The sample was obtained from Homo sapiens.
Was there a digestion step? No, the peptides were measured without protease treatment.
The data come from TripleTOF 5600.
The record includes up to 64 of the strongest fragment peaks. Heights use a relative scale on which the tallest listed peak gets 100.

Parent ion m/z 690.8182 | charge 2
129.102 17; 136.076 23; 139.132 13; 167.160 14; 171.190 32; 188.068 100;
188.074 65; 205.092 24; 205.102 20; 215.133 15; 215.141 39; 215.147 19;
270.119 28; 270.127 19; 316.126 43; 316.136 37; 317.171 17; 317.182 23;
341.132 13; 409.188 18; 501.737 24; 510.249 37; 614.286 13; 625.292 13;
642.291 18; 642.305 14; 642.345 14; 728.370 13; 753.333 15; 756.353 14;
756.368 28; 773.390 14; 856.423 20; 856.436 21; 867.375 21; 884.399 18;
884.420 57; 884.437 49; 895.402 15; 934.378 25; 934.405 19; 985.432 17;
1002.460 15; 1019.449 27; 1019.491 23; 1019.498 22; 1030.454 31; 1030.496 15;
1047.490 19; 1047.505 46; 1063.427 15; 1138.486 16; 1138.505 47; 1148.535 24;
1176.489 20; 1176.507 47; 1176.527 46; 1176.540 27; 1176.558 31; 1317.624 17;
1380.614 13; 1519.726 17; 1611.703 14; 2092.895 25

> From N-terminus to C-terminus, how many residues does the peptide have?
10 amino acid residues.

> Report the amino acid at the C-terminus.
The residue is tryptophan (W).

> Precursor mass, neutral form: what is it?
M = (m/z − 1.00728) × 2 = 1379.622 Da.

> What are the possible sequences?
LENERNQYEW
Estimated probability: 99%

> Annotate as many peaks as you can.
y6+ at 895.402 | y8+ at 1138.486 | b6+ at 756.368 | b7+ at 884.420 | b8+ at 1047.490 | b9+ at 1176.527 | y2-H2O+ at 316.126 | b5-NH3+ at 625.292 | b8-NH3+ at 1030.454 | a2+ at 215.141 | a6+ at 728.370 | a7+ at 856.423 | a8+ at 1019.491 | a9+ at 1148.535 | parent+ at 1380.614 | Imm-Y at 136.076

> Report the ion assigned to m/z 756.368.
The peak at m/z 756.368 is b6+: the first 6 residues (LENERN), charge 1+.